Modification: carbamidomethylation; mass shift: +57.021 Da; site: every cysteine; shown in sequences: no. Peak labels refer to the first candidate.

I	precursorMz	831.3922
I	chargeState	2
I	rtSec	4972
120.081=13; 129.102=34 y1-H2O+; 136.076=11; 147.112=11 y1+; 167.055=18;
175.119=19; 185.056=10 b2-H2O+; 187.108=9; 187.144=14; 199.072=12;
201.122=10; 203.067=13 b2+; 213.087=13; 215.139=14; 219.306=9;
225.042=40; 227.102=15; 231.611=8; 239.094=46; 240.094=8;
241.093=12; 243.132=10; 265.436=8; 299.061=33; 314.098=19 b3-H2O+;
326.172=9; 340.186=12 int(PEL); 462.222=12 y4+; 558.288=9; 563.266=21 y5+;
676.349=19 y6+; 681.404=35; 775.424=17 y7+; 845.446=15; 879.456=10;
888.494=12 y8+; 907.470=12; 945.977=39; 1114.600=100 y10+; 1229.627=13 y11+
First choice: DSETDPELVITGEEK
Probability correct: 0.99
PTMs: none
Molecular formula: C69H112N16O31
Mass error: +1.1 ppm
Matched intensity: 40%
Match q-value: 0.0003
Organism: Mus musculus
Precursor neutral mass: 1660.770 Da

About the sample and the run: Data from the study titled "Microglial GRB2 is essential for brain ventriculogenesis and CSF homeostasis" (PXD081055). Source species: Mus musculus. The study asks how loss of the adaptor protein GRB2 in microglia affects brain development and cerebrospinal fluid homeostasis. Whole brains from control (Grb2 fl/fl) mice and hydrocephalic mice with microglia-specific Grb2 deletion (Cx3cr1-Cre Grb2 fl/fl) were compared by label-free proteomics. Sample conditions: material: whole brain; genotype: microglia-specific Grb2 knockout (Cx3cr1-Cre Grb2 fl/fl); health: hydrocephalus. enzyme=trypsin. Instrument: Q Exactive Plus (fragmentation by HCD).